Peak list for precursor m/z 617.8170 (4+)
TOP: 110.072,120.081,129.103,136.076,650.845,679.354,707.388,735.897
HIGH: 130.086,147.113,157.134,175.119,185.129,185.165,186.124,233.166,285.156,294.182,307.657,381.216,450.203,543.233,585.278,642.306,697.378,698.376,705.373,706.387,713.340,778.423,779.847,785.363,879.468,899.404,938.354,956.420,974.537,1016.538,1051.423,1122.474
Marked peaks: 147.11 y1 +K; 294.18 y2 +F; 381.22 y3 +S; 778.42 y6 +HFI; 879.47 y7 +T; 1016.54 y8 +H; 650.85 y11++ +GNI; 707.39 y12++ +L; 543.23 b4; 642.31 b5 +V; 713.34 b6 +A; 956.42 b8 +EN; 129.10 y1-H2O; 130.09 y1-NH3; 698.38 y12-H2O++; 285.16 internal LGN; 110.07 immonium H; 120.08 immonium F; 136.08 immonium Y
Candidate: YGH(cam)QVAENVLGNIHTHFISFK
Assignment confidence: 0.55
Alternatives: (cam)-YGHQVAENVLGNIHTHFISFK, 0.10

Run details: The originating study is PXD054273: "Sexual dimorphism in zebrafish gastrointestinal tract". Sample source (organism): Danio rerio. Experimental condition: material: gastrointestinal tract. Enzyme used for proteolysis: trypsin. Instrument used: Q Exactive HF. Fragmentation used: HCD.